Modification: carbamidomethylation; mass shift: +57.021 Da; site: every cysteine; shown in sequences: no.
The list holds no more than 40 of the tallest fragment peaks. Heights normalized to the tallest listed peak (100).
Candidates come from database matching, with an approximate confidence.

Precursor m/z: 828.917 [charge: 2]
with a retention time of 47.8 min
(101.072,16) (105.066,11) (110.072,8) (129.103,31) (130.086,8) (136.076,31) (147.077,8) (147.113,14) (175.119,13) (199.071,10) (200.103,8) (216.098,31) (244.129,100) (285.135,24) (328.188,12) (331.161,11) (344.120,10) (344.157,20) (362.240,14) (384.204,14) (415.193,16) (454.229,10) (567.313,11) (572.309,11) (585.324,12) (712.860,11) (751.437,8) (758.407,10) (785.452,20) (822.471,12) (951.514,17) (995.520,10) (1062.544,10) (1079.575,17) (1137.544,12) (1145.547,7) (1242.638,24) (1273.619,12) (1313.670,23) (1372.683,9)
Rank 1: SQQAYQEAFEISKK [99%]
Mods: none
Molecular formula: C73H113N19O25
Share of listed intensity explained: 49%
Residues the ladder does not order: S1-Q2, F9-I11, S12-K13
Explained peaks: y1 +K (147.113), y3 +SK (362.240), y6 +FEI (751.437), y7 +A (822.471), y8 +E (951.514), y9 +Q (1079.575), y10 +Y (1242.638), y11 +A (1313.670), b2 +SQ (216.098), b3 +Q (344.157), b4 +A (415.193), y1-H2O (129.103), y1-NH3 (130.086), y9-NH3 (1062.544), y12-NH3++ (712.860), b2-NH3 (199.071), internal-QA (200.103), immonium Q (101.072), immonium Y (136.076)

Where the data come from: The sample was obtained from Homo sapiens. The sample: material: bladder tissue; method: LC-MS/MS, Q Exactive HF. Fragmentation: HCD.